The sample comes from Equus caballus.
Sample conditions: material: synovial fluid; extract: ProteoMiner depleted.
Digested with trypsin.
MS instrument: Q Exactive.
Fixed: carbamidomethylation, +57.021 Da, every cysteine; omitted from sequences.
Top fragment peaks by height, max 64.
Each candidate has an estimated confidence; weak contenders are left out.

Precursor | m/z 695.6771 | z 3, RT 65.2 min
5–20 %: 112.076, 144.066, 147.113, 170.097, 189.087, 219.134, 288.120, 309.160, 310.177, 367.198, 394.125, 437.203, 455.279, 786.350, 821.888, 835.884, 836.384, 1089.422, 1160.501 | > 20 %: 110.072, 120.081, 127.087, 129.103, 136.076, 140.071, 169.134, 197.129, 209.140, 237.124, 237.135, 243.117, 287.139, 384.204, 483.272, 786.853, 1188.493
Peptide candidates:
- FVHVPDTFDGHFDGVPVIS | highly likely, 90%
Mods: none | Molecular formula: C98H137N23O28 | Error: +4.4 ppm | Share of listed intensity explained: 40% | Organism: Equus caballus | Observed mass: 2084.009 Da | Residues whose order the peaks leave open: F1-H3, P5-G14, P16-V17, I18-S19
Fragment assignments:
| m/z | ion |
|---|---|
| 110.072 | H immonium |
| 120.081 | F immonium |
| 219.134 | y2 |
| 384.204 | b3 |
| 455.279 | a4 |
| 483.272 | b4 |
| 786.350 | b14²⁺ |
| 786.853 | b14²⁺+i |
| 835.884 | b15²⁺ |
| 836.384 | b15²⁺+i |